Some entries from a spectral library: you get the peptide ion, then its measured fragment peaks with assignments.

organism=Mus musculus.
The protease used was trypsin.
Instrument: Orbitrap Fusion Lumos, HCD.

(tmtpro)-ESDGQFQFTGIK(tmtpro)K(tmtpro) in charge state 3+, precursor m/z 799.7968
110.071 0.13
120.081 0.27 "imm F"
173.150 0.08
178.255 0.12
178.265 0.13
230.170 0.70
232.177 0.17
305.215 0.39 "intact tag"
328.196 0.07
348.257 0.08
376.252 0.23
385.709 0.34
388.288 0.22
404.283 0.18
421.228 0.14
434.257 0.23 "b1"
451.320 1.00 "y1"
485.256 0.10
522.358 0.31
527.368 0.09 "y4^2"
539.315 0.12
541.342 0.07
542.280 0.09
548.373 0.18
550.390 0.13
577.892 0.08 "y5^2"
610.354 0.09
619.412 0.07
626.279 0.17
636.316 0.31 "b3"
649.959 0.13
651.399 0.13
678.411 0.08
699.760 0.09
713.455 0.08
739.398 0.14
742.939 0.07
778.773 0.17
780.443 0.08
810.432 0.17
821.398 0.34 "b5"
882.031 0.08
883.617 0.11 "y2"
899.604 0.07
908.502 0.11
914.526 0.13
923.515 0.13
938.915 0.12
968.464 0.14 "b6"
974.433 0.08
974.535 0.14
1043.569 0.11
1047.583 0.07
1047.971 0.07
1053.726 0.12 "y4"
1085.113 0.15
1090.103 0.14
1096.523 0.15 "b7"
1110.612 0.08
1113.118 0.12
1119.121 0.11
1119.620 0.41
1154.777 0.09 "y5"
1301.848 0.07 "y6"
Probability correct: 99%

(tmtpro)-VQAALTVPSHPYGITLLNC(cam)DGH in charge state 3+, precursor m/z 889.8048
102.121 0.04
110.068 0.05
110.071 0.37 "imm H"
120.081 0.45
143.118 0.05
148.027 0.05
156.077 0.20 "y1"
158.964 0.08
175.119 0.10
178.253 0.08
178.263 1.00
184.428 0.05
201.371 0.06
202.939 0.06
213.099 0.09 "y2"
230.171 0.11
251.368 0.05
253.623 0.05
277.222 0.05
281.113 0.10
288.204 0.07
304.140 0.07
305.216 0.10 "intact tag"
323.226 0.07
348.257 0.20
388.292 0.08
394.254 0.07
404.283 0.11 "b1"
435.770 0.11
451.321 0.16
488.157 0.06 "y4"
522.149 0.06
532.343 0.10 "b2"
538.355 0.09
584.284 0.11
590.284 0.11
602.202 0.13 "y5"
603.381 0.23 "b3"
606.345 0.07
633.294 0.09
652.300 0.08
670.861 0.07
674.418 0.21 "b4"
705.375 0.06
715.282 0.11 "y6"
769.896 0.10
777.392 0.13
787.501 0.14 "b5"
813.454 0.07 "b13^2"
827.410 0.09
870.539 0.16 "b6-18"
884.420 0.07
884.924 0.20
917.355 0.07
929.423 0.08 "y8"
968.454 0.08
969.607 0.17 "b7-18"
987.613 0.09 "b7"
1014.493 0.12
1099.524 0.10 "y10"
1359.627 0.11
1736.918 0.06
1834.284 0.06
1984.058 0.07
Probability correct: 99%

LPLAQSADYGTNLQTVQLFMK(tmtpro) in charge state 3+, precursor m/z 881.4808
101.071 0.08 "imm Q"
104.107 0.12
110.071 0.07
120.081 0.15 "imm F"
136.075 0.15 "imm Y"
158.964 0.07
159.092 0.06
169.133 0.06
173.128 0.13 "internal TV-28"
178.257 0.49
178.267 0.14
183.149 0.13 "a2"
200.139 0.06 "internal NL-28"
201.123 0.10 "internal TV"
211.144 0.23 "b2"
212.103 0.20
214.155 0.09 "internal LQ-28"
216.097 0.06 "internal QS"
228.134 0.13 "internal NL"
230.170 0.18
242.150 0.11 "internal LQ"
266.151 0.06
282.181 0.14 "internal PLA"
305.215 0.18 "intact tag"
311.172 0.06 "internal TNL-18"
323.225 0.09
324.229 0.13 "b3"
329.182 0.11 "internal TNL"
388.287 0.09
395.265 0.09 "b4"
410.240 0.12 "internal PLAQ"
412.294 0.06
451.320 1.00 "y1"
457.241 0.07 "internal TNLQ"
523.324 0.15 "b5"
550.388 0.07
564.404 0.10
582.361 0.74 "y2"
607.295 0.08
607.798 0.11
610.355 0.08 "b6"
672.845 0.11
673.346 0.12
681.392 0.06 "b7"
717.449 0.10
729.430 0.78 "y3"
770.382 0.12
778.392 0.08
778.887 0.10
787.898 0.08
796.419 0.25 "b8"
842.515 0.32 "y4"
953.546 0.11 "y5-17"
959.483 0.13 "b9"
970.567 0.18 "y5"
1013.585 0.07
1016.508 0.08 "b10"
1069.640 0.08 "y6"
1100.538 0.10
1118.552 0.06
1170.689 0.08 "y7"
1214.584 0.11
1231.597 0.22 "b12"
1344.671 0.10 "b13"
Probability correct: 99%